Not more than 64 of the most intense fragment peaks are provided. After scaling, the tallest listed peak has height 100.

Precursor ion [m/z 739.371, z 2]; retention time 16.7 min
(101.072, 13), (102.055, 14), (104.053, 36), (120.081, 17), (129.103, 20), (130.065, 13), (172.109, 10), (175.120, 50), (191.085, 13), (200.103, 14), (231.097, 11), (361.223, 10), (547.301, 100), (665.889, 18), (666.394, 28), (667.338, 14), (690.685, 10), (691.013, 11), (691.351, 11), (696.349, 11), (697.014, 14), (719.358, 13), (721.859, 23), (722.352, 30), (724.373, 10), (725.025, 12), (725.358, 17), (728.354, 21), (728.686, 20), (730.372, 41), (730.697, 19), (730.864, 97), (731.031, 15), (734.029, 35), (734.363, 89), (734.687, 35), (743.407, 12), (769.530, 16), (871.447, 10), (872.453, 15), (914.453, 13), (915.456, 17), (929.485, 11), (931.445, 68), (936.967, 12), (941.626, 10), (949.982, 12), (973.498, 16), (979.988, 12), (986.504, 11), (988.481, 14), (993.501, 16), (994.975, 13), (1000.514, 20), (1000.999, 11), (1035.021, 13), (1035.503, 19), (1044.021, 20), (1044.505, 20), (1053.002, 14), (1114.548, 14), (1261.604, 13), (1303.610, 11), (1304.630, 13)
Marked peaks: y1 +R 175.120, y3 +SV 361.223, y4 +W 547.301, b2 +QA 200.103, b8 931.445, b11 +WSV 1303.610, y7-H2O 914.453, y7-NH3 915.456, y9-NH3 1114.548, y10-NH3 1261.604, a1 101.072, a2 172.109, prec-H2O 2+ 730.372, prec-NH3 2+ 730.864, immonium F 120.081
Shortlist:
1) QAFAQRNDWSVR [fairly high, 90%]
Formula: C64H96N22O19 | Calculated mass: 1476.7222 Da | Species: Acididesulfobacillus acetoxydans | Measured neutral mass: 1476.727 Da

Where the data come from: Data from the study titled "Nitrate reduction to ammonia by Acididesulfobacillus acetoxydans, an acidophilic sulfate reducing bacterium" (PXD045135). Sample: Acididesulfobacillus acetoxydans. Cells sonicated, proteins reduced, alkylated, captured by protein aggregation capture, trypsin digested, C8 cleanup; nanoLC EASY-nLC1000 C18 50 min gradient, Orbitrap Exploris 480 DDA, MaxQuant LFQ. The sample: strain: DSM 29876; material: cells; medium: anoxic basal medium with glycerol and yeast extract; time: mid-exponential phase; treatment: sulfate as electron acceptor (20 mM sulfate). Proteins were digested with trypsin. Acquisition details: instrument Orbitrap Exploris 480, fragmentation HCD.